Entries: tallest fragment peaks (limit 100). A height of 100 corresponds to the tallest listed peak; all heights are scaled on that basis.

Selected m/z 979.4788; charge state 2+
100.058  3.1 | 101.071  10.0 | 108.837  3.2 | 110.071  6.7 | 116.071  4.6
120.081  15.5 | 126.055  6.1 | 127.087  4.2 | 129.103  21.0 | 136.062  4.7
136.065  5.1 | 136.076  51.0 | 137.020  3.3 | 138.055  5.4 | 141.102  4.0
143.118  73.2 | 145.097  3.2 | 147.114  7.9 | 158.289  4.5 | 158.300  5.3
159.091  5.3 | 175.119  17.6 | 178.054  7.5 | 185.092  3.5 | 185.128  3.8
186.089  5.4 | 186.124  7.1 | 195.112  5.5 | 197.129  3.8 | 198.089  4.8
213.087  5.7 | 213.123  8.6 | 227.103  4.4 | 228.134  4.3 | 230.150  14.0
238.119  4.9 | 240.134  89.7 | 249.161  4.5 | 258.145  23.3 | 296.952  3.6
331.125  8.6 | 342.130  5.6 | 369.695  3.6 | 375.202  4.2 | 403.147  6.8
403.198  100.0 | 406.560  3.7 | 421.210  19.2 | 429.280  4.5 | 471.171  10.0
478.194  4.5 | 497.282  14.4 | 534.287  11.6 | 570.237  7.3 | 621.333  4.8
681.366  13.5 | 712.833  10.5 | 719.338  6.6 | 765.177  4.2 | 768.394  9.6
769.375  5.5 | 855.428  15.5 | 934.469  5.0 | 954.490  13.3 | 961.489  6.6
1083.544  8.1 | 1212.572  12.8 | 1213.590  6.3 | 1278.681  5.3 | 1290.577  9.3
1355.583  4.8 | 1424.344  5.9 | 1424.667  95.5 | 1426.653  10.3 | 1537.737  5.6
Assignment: (cam)-ISYIPDEEVSSPSPPQR (confidence 70%); else other (confidence 30%)
Precursor neutral mass: 1956.943 Da
Matched peaks: imm(Q) = 101.071, imm(Y) = 136.076, a1 = 143.118, y1 = 175.119, int. SP = 185.092, int. PP = 195.112, int. PD = 213.087, a2 = 230.150, b2-H2O = 240.134, b2 = 258.145, int. PDE = 342.130, b3-H2O = 403.198, b3 = 421.210, int. PDEE = 471.171, y4 = 497.282, b4 = 534.287, int. PDEEV = 570.237, y6 = 681.366, y13++ = 712.833, y7 = 768.394, y14++ = 769.375, y8 = 855.428, y9 = 954.490, y10 = 1083.544, y11 = 1212.572, y13 = 1424.667, y14 = 1537.737

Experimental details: Species in the dataset: Escherichia coli and Homo sapiens. The study presents Orthogonal Organic Phase Separation (OOPS), a method that enriches RNA-binding proteins from the interface of an acid guanidinium-phenol-chloroform extraction, for proteomics. It is applied to human cell lines and E. coli, including UV-crosslinked versus non-crosslinked samples and a cell-cycle arrest model. Recorded for this sample: strain: HEK-293; material: cells; method: Q Exactive, data-dependent HCD, unlabeled. The digesting enzyme was trypsin. Method used for fragmentation: HCD.